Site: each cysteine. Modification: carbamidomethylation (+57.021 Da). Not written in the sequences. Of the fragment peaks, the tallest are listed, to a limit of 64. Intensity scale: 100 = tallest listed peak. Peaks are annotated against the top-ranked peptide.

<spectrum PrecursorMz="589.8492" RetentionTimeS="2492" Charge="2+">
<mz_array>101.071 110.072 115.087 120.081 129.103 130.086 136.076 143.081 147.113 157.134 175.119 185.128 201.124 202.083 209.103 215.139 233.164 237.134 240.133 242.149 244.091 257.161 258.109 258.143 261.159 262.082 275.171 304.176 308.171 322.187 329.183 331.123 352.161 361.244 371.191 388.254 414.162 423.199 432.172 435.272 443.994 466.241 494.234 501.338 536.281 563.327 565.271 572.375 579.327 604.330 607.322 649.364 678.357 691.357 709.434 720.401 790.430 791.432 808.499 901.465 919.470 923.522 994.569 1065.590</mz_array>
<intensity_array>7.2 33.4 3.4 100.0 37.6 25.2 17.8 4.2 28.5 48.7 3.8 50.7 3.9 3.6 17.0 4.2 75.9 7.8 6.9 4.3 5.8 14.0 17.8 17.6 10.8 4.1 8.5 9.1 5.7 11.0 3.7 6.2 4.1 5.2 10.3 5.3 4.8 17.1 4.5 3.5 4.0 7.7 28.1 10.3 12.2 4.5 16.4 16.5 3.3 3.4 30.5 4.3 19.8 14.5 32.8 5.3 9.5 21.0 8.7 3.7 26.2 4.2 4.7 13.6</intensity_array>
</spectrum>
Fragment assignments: immonium Q 101.071; immonium H 110.072; int(AA-CO) 115.087; y1-H2O 129.103; y1-NH3 130.086; int(AA) 143.081; y1 147.113; a2 157.134; b2 185.128; int(HA) 209.103; int(VH) 237.134; int(LQ) 242.149; y2-H2O 257.161; int(AAD) 258.109; y2-NH3 258.143; y2 275.171; int(VHA) 308.171; int(HAL) 322.187; int(DVH) 352.161; b4 371.191; y3 388.254; int(ADVH) 423.199; int(HALL) 435.272; y4 501.338; y5 572.375; a6 579.327; b6 607.322; b7 678.357; y6 709.434; b8 791.432; y7 808.499; y8 923.522; y9 994.569; y10 1065.590
Possible identities:
* IAADVHALLQK [0.99]
Chemical formula: C53H91N15O15 | Calculated mass: 1177.6819 Da | Precursor mass error: +1.6 ppm | Backbone bonds with an ion: 10 of 10 | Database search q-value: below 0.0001 | Measured neutral mass: 1177.684 Da
Probable second peptide in the scan: FIEVSNETIK [z=2] - b2 261.159; y3 361.244; y5 604.330; y6 691.357; y7 790.430; y8 919.470

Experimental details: Sample details: material: cell pellet. enzyme=trypsin. Instrument = Q Exactive.